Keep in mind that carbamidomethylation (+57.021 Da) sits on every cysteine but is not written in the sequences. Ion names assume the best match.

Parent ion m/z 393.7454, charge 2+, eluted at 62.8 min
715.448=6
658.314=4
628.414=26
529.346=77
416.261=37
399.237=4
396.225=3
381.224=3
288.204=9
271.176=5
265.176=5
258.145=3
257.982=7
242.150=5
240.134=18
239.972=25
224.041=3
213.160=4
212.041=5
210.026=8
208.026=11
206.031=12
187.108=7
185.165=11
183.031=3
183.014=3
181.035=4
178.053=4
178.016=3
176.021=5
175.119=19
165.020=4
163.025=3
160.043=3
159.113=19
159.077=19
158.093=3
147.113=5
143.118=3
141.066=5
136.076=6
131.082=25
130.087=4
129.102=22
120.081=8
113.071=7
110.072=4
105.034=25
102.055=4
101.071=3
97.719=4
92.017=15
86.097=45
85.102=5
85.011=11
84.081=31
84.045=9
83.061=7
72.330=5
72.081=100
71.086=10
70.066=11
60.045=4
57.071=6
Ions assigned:
- y_1+ +R, 175.119
- y_2+ +L, 288.204
- y_3+ +Q, 416.261
- y_4+ +L, 529.346
- y_4++, 265.176
- y_5+ +V, 628.414
- y_6+ +S, 715.448
- b_2+ +AS, 159.077
- b_3+ +V, 258.145
- y_1-NH3+, 158.093
- y_2-NH3+, 271.176
- y_3-NH3+, 399.237
- b_2-H2O+, 141.066
- b_3-H2O+, 240.134
- a_2+, 131.082
- internal-SV-CO, 159.113
- internal-VL-CO, 185.165
- internal-SV, 187.108
- internal-VL, 213.160
- internal-LQ, 242.150
- imm(S), 60.045
- imm(V), 72.081
- imm(Q-NH3), 84.045
- imm(L/I), 86.097
- imm(Q), 101.071
Call: ASVLQLR (confident, 99%)
Bonds covered: 6 of 6 | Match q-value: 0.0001 | Stretches of unproven order: none

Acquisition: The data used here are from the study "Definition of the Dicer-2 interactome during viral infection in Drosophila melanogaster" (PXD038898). The sample was prepared from Drosophila melanogaster. Sample conditions: material: whole adult flies; extract: anti-GFP immunoprecipitate. For digestion, trypsin was used. Acquired on Q Exactive.